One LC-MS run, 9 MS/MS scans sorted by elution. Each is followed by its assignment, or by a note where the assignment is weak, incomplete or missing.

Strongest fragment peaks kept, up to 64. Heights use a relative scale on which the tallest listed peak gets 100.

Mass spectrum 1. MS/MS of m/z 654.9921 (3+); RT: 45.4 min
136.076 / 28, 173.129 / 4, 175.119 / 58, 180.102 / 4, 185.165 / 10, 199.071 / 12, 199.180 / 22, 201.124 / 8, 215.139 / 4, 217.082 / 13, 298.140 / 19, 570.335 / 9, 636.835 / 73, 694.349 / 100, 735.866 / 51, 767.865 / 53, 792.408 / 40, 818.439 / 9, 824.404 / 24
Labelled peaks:
173.129,TV-28 internal
175.119,y1
199.071,b2-18
201.124,TV internal
217.082,b2
298.140,b3-18
636.835,y12^2
694.349,y13^2
735.866,y14-64^2
767.865,y14^2
792.408,y15-64^2
824.404,y15^2
Call: ESVIM(ox)DGAEVGRNTVVN(deam)R (prob. 0.45); else ESVIM(ox)DGAEVGRN(deam)TVVNR (prob. 0.20); else ESVLM(ox)DGAEVGRN(deam)TVVNR (prob. 0.20)

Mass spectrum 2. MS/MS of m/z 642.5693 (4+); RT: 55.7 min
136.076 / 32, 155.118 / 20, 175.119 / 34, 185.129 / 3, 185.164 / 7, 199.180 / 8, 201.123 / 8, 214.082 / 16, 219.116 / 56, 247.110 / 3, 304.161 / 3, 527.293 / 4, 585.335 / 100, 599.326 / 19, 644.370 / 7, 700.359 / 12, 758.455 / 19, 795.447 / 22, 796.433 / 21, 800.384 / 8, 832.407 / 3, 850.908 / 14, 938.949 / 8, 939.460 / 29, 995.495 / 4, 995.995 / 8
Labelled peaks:
136.076,Imm-Y
175.119,y1
185.129,AL internal
219.116,a2
247.110,b2
304.161,y2
585.335,y5
700.359,y6
938.949,y15^2
995.495,y16^2
995.995,y16^2 isotope
Call: M(ox)VGATTLDEYRENIEKDPALER selected as M+1 (prob. 0.90)
Share of listed intensity explained: 56%
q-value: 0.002

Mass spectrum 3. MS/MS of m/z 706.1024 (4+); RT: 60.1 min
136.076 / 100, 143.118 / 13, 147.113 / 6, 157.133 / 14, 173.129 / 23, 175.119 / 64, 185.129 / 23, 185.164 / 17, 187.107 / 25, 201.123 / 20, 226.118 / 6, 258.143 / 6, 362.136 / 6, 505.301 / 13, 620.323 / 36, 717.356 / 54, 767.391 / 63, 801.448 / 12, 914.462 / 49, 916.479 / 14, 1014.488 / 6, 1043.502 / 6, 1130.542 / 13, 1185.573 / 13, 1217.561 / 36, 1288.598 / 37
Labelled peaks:
136.076,Imm-Y
147.113,y1
157.133,AL-28 internal
185.129,AL internal
258.143,EK internal
362.136,M(ox)DV internal
505.301,y4
620.323,y5
717.356,b14^2
767.391,y6
914.462,y7
916.479,b9
1043.502,y8
1130.542,y9
1217.561,y10
1288.598,y11
Call: AGYKPGKDVALAM(ox)DVASSEFFDEKTK selected as M+1 (prob. 0.90)
Share of listed intensity explained: 70%
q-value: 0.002

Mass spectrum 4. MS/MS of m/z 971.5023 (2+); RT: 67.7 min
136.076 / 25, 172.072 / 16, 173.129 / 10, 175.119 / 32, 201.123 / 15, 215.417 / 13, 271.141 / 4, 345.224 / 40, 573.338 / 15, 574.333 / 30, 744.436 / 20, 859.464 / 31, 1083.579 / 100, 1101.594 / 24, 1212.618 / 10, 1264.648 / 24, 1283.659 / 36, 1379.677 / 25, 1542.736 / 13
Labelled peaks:
173.129,a2
175.119,y1
201.123,b2
345.224,y3
573.338,y5
1083.579,y11
1212.618,y12
1283.659,y13
Call: SIEQSLAEPAAVGDLDGLR selected as M+1 (prob. 0.90)
Share of listed intensity explained: 53%
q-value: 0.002

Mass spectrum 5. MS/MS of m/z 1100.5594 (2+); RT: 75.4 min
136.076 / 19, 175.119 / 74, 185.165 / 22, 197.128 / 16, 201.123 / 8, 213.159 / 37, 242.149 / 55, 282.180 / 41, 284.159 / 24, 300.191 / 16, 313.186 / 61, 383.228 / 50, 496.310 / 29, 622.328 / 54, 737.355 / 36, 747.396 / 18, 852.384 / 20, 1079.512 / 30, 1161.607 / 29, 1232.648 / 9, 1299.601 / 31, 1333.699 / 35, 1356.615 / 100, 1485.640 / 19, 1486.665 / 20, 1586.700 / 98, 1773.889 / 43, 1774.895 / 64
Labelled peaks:
136.076,Imm-Y
175.119,y1
185.165,a2
201.123,SL internal
213.159,b2
282.180,b3-18
300.191,b3
496.310,b5-18
622.328,y6
737.355,y7
852.384,y8
1079.512,y10
1299.601,y12
1356.615,y13
1586.700,y15
Call: IVSLTVTEGGYNIDDATGAFR selected as M+1 (prob. 0.99)
Share of listed intensity explained: 58%
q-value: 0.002

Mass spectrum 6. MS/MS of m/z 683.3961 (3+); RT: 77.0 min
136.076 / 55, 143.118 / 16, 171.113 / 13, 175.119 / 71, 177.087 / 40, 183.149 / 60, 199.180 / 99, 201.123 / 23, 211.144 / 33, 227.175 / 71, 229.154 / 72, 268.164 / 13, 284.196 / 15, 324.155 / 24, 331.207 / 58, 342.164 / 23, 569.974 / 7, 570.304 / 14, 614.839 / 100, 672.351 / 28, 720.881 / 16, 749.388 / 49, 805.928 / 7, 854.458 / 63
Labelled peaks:
143.118,LG-28 internal
171.113,LG internal
175.119,y1
183.149,LP-28 internal
199.180,a2
211.144,LP internal
227.175,b2
268.164,PLG internal
331.207,y3
569.974,y17^3
570.304,y17^3 isotope
614.839,y12^2
672.351,y13^2
720.881,y14^2
749.388,y15^2
805.928,y16^2
854.458,y17^2
Call: IILPLGPDGGASQILRDGVR selected as M+1 (prob. 0.90)
Share of listed intensity explained: 74%
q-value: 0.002

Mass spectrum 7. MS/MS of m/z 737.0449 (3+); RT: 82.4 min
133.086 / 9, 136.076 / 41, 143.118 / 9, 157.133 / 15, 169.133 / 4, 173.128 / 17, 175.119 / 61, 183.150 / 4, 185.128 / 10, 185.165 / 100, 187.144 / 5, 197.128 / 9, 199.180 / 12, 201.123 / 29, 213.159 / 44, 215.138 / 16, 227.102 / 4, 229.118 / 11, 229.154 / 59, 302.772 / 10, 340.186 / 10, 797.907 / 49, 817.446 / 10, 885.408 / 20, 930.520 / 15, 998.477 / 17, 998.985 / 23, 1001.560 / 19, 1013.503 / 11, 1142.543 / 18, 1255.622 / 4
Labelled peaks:
136.076,Imm-Y
157.133,IA-28 internal
175.119,y1
185.128,IA internal
185.165,a2
213.159,b2
227.102,PE internal
340.186,PEL internal
797.907,y13^2
885.408,y7
998.477,y17^2
998.985,y17^2 isotope
1013.503,y8
1142.543,y9
1255.622,y10
Call: VIATNDPELLEKYAEEFAR selected as M+1 (prob. 0.85)
Share of listed intensity explained: 64%
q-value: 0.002

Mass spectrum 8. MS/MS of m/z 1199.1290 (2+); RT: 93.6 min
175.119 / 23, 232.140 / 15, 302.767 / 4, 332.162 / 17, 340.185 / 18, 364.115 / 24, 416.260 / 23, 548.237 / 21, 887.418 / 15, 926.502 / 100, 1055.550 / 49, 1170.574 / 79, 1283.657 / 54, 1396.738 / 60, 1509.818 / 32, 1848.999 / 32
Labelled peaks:
175.119,y1
232.140,y2
332.162,b3
340.185,PEL internal
364.115,M(ox)TD internal
416.260,y4
548.237,b5
887.418,b8
926.502,y10
1055.550,y11
1170.574,y12
1283.657,y13
1396.738,y14
1509.818,y15
1848.999,y18
Call: ALM(ox)TDPELLLLDEPAGGLDLAGR selected as M+1 (prob. 0.99)
Share of listed intensity explained: 99%
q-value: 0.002

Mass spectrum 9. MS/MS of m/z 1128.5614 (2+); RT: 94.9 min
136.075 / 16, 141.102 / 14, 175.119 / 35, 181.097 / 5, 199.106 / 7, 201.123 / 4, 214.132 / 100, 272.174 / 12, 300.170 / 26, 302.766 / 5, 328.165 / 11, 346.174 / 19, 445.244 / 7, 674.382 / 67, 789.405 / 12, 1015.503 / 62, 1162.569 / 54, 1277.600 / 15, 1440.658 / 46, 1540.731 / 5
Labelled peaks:
136.075,Imm-Y
175.119,y1
181.097,PT-18 internal
199.106,PT internal
272.174,a2
300.170,b2
328.165,PTF-18 internal
346.174,PTF internal
445.244,PTFV internal
674.382,y6
789.405,y7
1015.503,y9
1162.569,y10
1277.600,y11
1440.658,y12
Call: LWAPTFVYDFPEDTSPLTR selected as M+1 (prob. 0.90)
Share of listed intensity explained: 75%
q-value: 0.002

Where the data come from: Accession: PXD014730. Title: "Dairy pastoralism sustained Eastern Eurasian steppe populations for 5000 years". Sample details: organism: Homo sapiens (ancient); material: dental calculus; extract: demineralized, SP3 protein extraction. The enzyme used for digestion was trypsin. Acquired on Q Exactive.